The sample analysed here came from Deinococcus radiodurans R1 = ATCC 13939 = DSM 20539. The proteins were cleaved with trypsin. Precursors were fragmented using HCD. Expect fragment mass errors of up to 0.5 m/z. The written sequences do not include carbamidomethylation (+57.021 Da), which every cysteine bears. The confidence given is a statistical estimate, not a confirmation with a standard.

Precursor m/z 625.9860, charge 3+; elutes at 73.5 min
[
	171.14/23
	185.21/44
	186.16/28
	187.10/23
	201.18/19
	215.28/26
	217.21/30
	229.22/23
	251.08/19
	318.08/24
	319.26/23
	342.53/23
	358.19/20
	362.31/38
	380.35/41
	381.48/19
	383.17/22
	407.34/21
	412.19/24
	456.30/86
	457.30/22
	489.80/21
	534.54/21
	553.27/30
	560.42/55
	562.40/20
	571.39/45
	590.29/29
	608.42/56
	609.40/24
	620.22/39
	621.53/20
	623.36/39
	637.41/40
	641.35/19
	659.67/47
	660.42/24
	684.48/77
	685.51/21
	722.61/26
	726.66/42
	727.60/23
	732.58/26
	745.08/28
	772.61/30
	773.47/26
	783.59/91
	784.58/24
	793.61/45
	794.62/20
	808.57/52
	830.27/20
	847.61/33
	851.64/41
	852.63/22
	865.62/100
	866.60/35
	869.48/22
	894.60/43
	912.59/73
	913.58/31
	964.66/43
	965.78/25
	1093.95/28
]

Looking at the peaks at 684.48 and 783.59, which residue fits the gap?
Measured gap 99.11 versus residue mass 99.07: a match to valine (V).

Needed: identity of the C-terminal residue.
K, that is, lysine.

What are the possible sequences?
ELHSLGLDVEVLDHGDK [firm]

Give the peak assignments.
a2 = 215.28 | b3-H2O = 362.31 | b3 = 380.35 | y4 = 456.30 | y4 isotope = 457.30 | b5-H2O = 562.40 | y5 = 571.39 | b6 = 637.41 | y6 = 684.48 | y6 isotope = 685.51 | b7-H2O = 732.58 | y7 = 783.59 | y7 isotope = 784.58 | b8 or b16^2 = 865.62 | y8 = 912.59 | y8 isotope = 913.58 | b9 = 964.66 | b9 isotope = 965.78

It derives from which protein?
DNA-directed RNA polymerase subunit beta (rpoB, Q9RVV9), residues 1131 to 1147.

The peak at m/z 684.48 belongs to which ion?
m/z 684.48 represents y6, namely the last 6 residues (LDHGDK), charge 1+.

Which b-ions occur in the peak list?
b3, b6 and b9.